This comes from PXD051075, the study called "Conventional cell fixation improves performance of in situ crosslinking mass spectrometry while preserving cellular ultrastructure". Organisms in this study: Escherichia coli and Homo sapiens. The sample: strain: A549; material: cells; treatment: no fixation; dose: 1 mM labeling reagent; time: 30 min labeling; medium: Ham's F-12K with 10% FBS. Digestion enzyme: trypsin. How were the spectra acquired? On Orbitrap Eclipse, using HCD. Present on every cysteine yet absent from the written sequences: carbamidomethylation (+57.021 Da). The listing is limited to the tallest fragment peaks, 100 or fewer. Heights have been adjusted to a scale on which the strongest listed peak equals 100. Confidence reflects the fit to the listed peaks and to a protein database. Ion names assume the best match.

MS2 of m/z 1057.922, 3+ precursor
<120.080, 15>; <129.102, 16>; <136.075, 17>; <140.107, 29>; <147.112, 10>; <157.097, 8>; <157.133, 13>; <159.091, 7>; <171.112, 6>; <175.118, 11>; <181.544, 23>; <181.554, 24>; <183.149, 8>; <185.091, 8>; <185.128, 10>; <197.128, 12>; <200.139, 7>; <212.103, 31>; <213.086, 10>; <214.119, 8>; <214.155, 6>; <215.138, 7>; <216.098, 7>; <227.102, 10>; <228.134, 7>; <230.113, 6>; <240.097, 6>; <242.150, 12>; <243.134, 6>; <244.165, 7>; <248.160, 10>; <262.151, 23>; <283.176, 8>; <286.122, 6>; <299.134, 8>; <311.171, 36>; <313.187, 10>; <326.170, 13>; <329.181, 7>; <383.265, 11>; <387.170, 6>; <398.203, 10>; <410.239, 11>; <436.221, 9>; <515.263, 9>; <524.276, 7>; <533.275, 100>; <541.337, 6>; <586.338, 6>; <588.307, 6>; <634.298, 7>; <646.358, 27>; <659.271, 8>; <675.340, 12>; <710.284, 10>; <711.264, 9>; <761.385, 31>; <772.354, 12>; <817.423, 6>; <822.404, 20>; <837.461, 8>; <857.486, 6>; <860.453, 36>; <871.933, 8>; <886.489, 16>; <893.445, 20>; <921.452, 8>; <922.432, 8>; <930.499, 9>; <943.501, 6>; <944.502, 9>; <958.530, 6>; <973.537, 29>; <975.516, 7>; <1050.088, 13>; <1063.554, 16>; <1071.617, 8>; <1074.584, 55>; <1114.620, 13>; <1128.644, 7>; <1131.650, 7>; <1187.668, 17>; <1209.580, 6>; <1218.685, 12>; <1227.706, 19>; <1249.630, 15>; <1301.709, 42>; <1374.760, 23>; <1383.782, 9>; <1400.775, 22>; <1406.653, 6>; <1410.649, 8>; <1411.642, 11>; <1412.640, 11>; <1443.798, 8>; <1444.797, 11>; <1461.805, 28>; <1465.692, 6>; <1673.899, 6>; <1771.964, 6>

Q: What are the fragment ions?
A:
- y1 +K, 147.11
- y2 +T, 248.16
- y4 +GM, 436.22
- y5 +P, 533.28
- y6 +L, 646.36
- y7 +D, 761.39
- y8 +V, 860.45
- y9 +L, 973.54
- y10 +T, 1074.58
- y11 +L, 1187.67
- y12 +N, 1301.71
- y13 +V, 1400.78
- b2 +GV, 157.10
- b8, 817.42
- b9 +L, 930.50
- b10 +K[Propionyl], 1114.62
- b11 +I, 1227.71
- b13 +FS, 1461.81
- b16 +PNV, 1771.96
- b16^2+, 886.49
- y5-H2O, 515.26
- b13-H2O, 1443.80
- a2, 129.10
- int(SP), 185.09
- int(LT-H2O), 197.13
- int(NL-CO), 200.14
- int(PN), 212.10
- int(NV), 214.12
- int(LT), 215.14
- int(PE), 227.10
- int(NL), 228.13
- int(PGM), 286.12
- int(SPN), 299.13
- int(PNV), 311.17
- int(NVV), 313.19
- int(DLP), 326.17
- int(NLT), 329.18
- int(PGMT), 387.17
- int(SPNV), 398.20
- int(PNVV), 410.24
- imm(F), 120.08
- b13-H2O iso1, 1444.80

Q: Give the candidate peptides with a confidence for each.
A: GVSPEPIHLK[Propionyl]IFSPNVVNLTLVDLPGMTK, probable

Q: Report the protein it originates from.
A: Dynamin-1-like protein (DNM1L, O00429, Homo sapiens), residues 124 to 152.

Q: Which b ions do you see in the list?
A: b2, b8, b9, b10, b11, b13 and b16.

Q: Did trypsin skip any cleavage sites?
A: No site was missed.

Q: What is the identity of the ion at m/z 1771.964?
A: The peak at m/z 1771.964 is the ion b16, which here means the first 16 residues (GVSPEPIHLKIFSPNV), charge 1+.